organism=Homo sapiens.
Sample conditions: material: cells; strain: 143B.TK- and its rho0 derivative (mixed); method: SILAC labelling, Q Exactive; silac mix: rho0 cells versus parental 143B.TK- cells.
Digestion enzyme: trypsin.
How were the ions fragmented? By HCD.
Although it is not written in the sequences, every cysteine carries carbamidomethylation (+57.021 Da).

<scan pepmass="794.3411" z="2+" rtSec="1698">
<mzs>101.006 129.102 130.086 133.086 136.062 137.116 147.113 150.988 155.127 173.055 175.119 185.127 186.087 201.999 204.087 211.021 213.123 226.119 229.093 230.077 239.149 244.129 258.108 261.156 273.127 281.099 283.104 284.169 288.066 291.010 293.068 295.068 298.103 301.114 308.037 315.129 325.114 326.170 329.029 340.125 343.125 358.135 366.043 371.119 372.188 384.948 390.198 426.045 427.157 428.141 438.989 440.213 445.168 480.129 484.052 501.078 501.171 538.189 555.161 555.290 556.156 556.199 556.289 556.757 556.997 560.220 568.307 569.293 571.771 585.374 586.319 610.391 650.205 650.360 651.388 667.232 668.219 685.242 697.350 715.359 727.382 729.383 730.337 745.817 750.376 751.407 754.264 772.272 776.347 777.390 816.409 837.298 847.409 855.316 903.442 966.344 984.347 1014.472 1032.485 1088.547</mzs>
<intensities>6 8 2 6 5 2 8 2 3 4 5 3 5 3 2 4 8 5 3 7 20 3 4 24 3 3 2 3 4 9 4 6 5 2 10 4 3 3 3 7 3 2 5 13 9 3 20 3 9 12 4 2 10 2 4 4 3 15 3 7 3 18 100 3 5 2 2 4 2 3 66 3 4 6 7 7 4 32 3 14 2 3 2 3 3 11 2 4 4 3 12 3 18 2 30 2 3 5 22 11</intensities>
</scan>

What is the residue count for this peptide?
Peptide length = 15 residues.

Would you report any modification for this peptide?
Yes, it is modified: cyclisation to pyroglutamate on the N-terminus.

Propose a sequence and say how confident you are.
(-17.03)-QSGDGQESTEPVENK
Estimated confidence: very strong

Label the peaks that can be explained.
129.102: y1-H2O; 130.086: y1-NH3; 147.113: y1; 173.055: int(GD); 186.087: int(GQ); 230.077: int(GDG); 244.129: y2-NH3; 258.108: int(QE); 261.156: y2; 301.114: int(DGQ); 315.129: int(GQE); 326.170: int(EPV); 343.125: a4; 358.135: int(GDGQ); 371.119: b4; 372.188: y3-H2O; 390.198: y3; 428.141: b5; 440.213: int(PVEN); 538.189: b6-H2O; 556.199: b6; 568.307: y5-H2O; 569.293: y5-NH3; 571.771: y10-H2O^2; 586.319: y5; 667.232: b7-H2O; 668.219: b7-NH3; 685.242: b7; 697.350: y6-H2O; 715.359: y6; 754.264: b8-H2O; 772.272: b8; 816.409: y7; 855.316: b9-H2O; 903.442: y8; 984.347: b10-H2O; 1014.472: y9-H2O; 1032.485: y9